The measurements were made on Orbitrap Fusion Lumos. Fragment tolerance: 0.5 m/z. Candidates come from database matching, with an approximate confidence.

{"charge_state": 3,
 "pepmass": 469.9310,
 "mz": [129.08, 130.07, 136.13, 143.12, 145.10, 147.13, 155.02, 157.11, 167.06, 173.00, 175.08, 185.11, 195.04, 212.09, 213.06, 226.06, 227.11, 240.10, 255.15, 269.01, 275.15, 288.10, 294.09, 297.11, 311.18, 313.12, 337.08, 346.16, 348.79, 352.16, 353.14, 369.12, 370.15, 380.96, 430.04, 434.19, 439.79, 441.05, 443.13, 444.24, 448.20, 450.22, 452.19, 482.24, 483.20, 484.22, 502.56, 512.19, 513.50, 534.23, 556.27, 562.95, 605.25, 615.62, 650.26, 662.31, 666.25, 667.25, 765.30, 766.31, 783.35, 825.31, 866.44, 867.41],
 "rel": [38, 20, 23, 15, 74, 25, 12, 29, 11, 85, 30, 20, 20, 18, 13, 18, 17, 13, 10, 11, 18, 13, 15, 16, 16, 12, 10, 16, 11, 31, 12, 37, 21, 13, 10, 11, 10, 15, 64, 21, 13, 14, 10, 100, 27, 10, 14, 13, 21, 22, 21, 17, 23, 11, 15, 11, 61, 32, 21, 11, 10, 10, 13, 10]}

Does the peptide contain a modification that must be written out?
Yes, the peptide has oxidation on M6.

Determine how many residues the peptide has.
The peptide has 14 residues.

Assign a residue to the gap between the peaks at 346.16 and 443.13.
The separation is 96.97, consistent with proline (P) at residue mass 97.05.

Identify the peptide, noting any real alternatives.
LAVGHM[Oxidation]VQLPAGAK
Confidence: 0.99

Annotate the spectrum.
443.13: y5; 129.08: y1-H2O; 157.11: a2; 147.13: y1; 534.23: y10(2+); 556.27: y6; 444.24: y5 M+1; 185.11: b2; 275.15: y3; 562.95: y11(2+); 346.16: y4; 450.22: a5; 313.12: b6(2+) or a4; 167.06: b2-H2O

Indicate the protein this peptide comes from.
Lanosterol 14-alpha demethylase (Cyp51a1, Q64654), residues 46 to 59.